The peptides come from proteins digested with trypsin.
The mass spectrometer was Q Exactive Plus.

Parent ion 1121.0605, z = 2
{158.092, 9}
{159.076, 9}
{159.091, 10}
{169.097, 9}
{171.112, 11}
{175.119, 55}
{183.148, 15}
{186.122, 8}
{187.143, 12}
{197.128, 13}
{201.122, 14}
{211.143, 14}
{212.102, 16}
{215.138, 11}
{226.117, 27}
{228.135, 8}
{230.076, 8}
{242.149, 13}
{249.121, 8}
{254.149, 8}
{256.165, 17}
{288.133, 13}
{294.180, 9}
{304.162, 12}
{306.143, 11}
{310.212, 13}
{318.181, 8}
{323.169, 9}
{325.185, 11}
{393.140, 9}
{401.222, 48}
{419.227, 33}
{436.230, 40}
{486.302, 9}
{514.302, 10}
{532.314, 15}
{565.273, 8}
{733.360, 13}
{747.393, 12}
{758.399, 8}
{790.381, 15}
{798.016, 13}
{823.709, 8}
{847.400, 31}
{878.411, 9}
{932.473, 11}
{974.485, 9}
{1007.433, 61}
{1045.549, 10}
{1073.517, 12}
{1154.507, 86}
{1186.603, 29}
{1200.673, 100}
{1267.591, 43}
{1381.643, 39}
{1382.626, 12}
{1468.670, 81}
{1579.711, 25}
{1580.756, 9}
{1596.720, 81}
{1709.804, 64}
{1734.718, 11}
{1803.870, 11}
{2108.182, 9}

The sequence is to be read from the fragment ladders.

With m/z 1121.0605 and charge 2+, the precursor has a neutral mass of 2240.106 Da.

y-ion ladder, read starting at the C-terminus, from H2O plus a proton (19.018):
y1 175.119: +156.101 = R
y? 436.230: +261.111 = perhaps F + N (order unknown)
y? 565.273: +129.043 = E
y? 733.360: +168.087 = perhaps A + P (order unknown)
y? 790.381: +57.021 = G
y? 847.400: +57.019 = G
y? 1007.433: +160.033 = C(+57.02)
y? 1154.507: +147.074 = F
y? 1267.591: +113.084 = L/I
y? 1381.643: +114.052 = N
y? 1468.670: +87.027 = S
y? 1596.720: +128.050 = Q
y? 1709.804: +113.084 = L/I
What remains between the final y ion and the whole peptide (MH+)? 531.31 = a stretch that the mass alone does not identify

b ions read from the N-terminal end; the starting point is a proton (1.007):
b2 171.112: +170.105 = perhaps A + V, or G + L/I (order unknown)
b3 318.181: +147.069 = F
b4 419.227: +101.046 = T
b5 532.314: +113.087 = L/I

From these steps alone: <170.105>FTLLQSNLFC[Carbamidomethyl]GG<168.087>E<261.111>R. L is written for L/I.

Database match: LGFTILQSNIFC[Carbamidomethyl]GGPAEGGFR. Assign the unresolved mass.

Gap 170.105 -> LG (170.106)
Gap 168.087 -> PA (168.090)
Gap 261.111 -> GGF (261.111)
Whole peptide: calculated 2240.105 Da, measured 2240.106.

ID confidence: 0.99
Fragment matches: y1-NH3 at 158.092, internal-PA at 169.097, b2 at 171.112, y1 at 175.119, internal-TI-CO at 187.143, internal-TI-H2O at 197.128, internal-GGP at 212.102, internal-TI at 215.138, internal-GPA at 226.117, internal-NI at 228.135, internal-LQ at 242.149, internal-FT at 249.121, internal-GFT-H2O at 288.133, internal-GFT at 306.143, b3 at 318.181, b4-H2O at 401.222, b4 at 419.227, y4 at 436.230, b5-H2O at 514.302, b5 at 532.314, y5 at 565.273, y7 at 733.360, y8 at 790.381, y9 at 847.400, y10 at 1007.433, y11 at 1154.507, y12 at 1267.591, y13 at 1381.643, y14 at 1468.670, y15-NH3 at 1579.711, y15 at 1596.720, y16 at 1709.804